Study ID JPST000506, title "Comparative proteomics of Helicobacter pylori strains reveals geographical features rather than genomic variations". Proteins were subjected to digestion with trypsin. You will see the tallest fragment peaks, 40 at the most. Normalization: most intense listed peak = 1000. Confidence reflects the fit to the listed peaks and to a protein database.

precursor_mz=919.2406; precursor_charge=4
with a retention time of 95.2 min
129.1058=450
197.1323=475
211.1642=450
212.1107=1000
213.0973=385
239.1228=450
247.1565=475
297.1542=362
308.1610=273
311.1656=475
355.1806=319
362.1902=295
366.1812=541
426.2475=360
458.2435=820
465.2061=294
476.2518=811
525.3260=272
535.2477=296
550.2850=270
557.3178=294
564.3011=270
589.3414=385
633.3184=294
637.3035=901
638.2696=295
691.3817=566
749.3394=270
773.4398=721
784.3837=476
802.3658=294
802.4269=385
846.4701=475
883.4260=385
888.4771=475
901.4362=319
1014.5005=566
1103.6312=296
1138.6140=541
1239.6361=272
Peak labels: 362.1902 = y3; 476.2518 = y5; 589.3414 = y6; 773.4398 = y8; 888.4771 = y9; 1138.6140 = y11; 1239.6361 = y12; 846.4701 = y16++; 802.3658 = b7; 901.4362 = b8; 1014.5005 = b9; 458.2435 = y5-H2O; 637.3035 = b6-H2O; 638.2696 = b6-NH3; 784.3837 = b7-H2O; 883.4260 = b8-H2O; 311.1656 = PNV internal; 691.3817 = PLEITH internal
Plausible peptides:
1. ETNPNVFVIVDAITALGVEPLEITHIDALIGGSQK [90%]
Elemental formula: C165H269N41O53; Error: -7.7 ppm